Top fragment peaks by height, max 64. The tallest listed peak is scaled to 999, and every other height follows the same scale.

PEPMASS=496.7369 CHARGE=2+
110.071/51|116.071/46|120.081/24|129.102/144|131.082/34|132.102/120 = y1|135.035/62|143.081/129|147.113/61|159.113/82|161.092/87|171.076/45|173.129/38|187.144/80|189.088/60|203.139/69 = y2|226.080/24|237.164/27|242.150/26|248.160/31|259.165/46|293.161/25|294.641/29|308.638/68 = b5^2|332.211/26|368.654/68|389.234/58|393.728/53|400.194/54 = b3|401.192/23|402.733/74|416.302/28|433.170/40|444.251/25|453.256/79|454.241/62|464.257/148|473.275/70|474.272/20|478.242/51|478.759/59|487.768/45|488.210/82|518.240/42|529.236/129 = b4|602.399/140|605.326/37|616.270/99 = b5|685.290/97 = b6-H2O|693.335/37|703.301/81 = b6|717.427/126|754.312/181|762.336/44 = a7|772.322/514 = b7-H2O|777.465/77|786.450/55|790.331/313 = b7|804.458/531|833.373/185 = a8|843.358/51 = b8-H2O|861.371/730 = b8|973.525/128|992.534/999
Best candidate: RQDESSSAL
Certainty: confident
Mods: none
Calculated monoisotopic mass: 991.4571 Da
Precursor mass error: +2.2 ppm
Explained intensity: 36%
Backbone bonds with an ion: 6 of 8
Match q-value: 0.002
From protein: Nipped-B-like protein (NIPBL, Q6KC79)
Residues: 2383-2391
Taxon: Homo sapiens
Precursor neutral mass: 991.459 Da
Stretches of unproven order: R1-D3

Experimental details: Sample from Homo sapiens. Sample details: material: primary tumor tissue (colon); clinical group: gastrointestinal stromal tumor; extract: HLA class I peptides (W6/32 immunoprecipitation). Prep note: protease digestion skipped. MS used: Orbitrap Ascend.